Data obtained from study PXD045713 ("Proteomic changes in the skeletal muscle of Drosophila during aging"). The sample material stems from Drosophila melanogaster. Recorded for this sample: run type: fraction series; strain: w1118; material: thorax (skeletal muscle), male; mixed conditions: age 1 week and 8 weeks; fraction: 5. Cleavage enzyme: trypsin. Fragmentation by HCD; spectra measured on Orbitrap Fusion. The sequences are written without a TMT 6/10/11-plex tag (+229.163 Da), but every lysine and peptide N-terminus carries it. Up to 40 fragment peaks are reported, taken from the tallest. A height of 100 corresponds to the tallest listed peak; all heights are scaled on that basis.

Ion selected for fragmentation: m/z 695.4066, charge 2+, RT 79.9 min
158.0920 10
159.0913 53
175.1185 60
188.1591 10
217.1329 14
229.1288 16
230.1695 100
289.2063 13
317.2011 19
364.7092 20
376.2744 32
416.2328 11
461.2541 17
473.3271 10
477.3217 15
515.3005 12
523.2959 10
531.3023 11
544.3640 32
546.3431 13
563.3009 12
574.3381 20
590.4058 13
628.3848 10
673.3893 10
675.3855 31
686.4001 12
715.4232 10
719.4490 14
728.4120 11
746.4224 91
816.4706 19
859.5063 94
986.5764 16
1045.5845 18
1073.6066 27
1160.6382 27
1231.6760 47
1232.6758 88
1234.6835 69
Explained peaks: 158.0920 is y1-NH3, 159.0913 is imm. W, 175.1185 is y1, 229.1288 is y2-NH3, 230.1695 is intact tag, 289.2063 is a1, 317.2011 is b1, 461.2541 is b3, 531.3023 is y4, 546.3431 is a4, 574.3381 is b4, 675.3855 is b5, 686.4001 is prec-H2O²⁺, 715.4232 is y6, 728.4120 is b6-H2O, 746.4224 is b6, 816.4706 is y7, 859.5063 is b7, 986.5764 is y9, 1045.5845 is b8, 1073.6066 is y10
Ranking:
- SSGITAIWVAR (confidence 0.99)
Modifications: only the fixed ones
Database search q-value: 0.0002
Protein match: Coatomer subunit alpha (alphaCOP, O77285)
Protein positions: 413-423
Stretches of unproven order: V9-A10